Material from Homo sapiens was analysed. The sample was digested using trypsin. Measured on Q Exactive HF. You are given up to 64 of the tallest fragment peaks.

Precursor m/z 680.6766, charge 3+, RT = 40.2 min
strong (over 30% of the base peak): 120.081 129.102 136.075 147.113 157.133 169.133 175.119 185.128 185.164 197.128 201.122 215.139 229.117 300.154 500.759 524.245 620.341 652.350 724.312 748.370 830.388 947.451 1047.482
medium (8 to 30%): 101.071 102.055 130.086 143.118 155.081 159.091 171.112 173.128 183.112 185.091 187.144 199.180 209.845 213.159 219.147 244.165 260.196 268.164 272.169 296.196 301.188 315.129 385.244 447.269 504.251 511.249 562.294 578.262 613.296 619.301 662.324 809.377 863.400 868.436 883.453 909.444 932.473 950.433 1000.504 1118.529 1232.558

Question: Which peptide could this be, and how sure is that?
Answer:
* AIPVAQDLNAPSDWDSRGK, confident, 99%

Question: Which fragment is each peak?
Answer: imm Q (101.071), y1-18 (129.102), y1-17 (130.086), y1 (147.113), a2 (157.133), imm W (159.091), b2 (185.128), int(PVA) (268.164), int(AQD) (315.129), y4 (447.269), int(PVAQD) (511.249), y9^2 (524.245), y5 (562.294), y17^3 (619.301), y6 (748.370), y15^2 (830.388), y7 (863.400), b18^2 (947.451), y8 (950.433), y9 (1047.482), y10 (1118.529), y11 (1232.558)